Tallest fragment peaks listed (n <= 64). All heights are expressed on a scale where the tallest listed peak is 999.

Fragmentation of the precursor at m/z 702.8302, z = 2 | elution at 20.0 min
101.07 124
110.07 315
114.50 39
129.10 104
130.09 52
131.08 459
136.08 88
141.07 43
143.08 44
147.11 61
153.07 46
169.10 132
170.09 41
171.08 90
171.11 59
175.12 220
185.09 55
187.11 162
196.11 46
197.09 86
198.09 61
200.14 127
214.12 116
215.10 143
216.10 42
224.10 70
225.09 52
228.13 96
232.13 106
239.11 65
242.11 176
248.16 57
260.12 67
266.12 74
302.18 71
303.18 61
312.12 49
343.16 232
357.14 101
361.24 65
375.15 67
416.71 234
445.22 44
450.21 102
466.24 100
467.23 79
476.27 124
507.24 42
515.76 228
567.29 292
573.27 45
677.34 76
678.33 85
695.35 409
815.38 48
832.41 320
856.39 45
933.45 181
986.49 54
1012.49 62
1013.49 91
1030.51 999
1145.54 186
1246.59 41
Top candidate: (cam)-TTDPTHQTYQR (very likely, 90%)
Elemental formula: C58H89N19O22 | Calculated monoisotopic mass: 1403.6430 Da | Error: +2.1 ppm | Explained intensity: 67% | Bond coverage: 10 of 10 | Neutral mass: 1403.646 Da | Residues whose order the peaks leave open: none
Explained peaks: 101.07: imm(Q); 110.07: imm(H); 131.08: a1; 136.08: imm(Y); 175.12: y1; 232.13: a2; 239.11: int TH; 242.11: b2-H2O; 260.12: b2; 266.12: int HQ; 303.18: y2; 357.14: b3-H2O; 375.15: b3; 416.71: y6^2; 466.24: y3; 467.23: y7^2; 507.24: y8-NH3^2; 515.76: y8^2; 567.29: y4; 573.27: y9^2; 678.33: y5-NH3; 695.35: y5; 815.38: y6-NH3; 832.41: y6; 933.45: y7; 1012.49: y8-H2O; 1013.49: y8-NH3; 1030.51: y8; 1145.54: y9; 1246.59: y10

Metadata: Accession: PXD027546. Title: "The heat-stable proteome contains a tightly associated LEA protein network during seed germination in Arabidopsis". Sample source (organism): Arabidopsis thaliana. The study follows Arabidopsis seed germination over 72 hours, from dry seed through 24, 36, 48, 60 and 72 hours after imbibition. It focuses on the heat-stable proteome, including late embryogenesis abundant proteins, alongside primary metabolites. Three biological replicates per time point were used for proteomics. Conditions of this sample: strain: Col-0; genotype: wild type; extract: heat-stable protein fraction. The digest was prepared with trypsin. Setup: Q Exactive HF, HCD.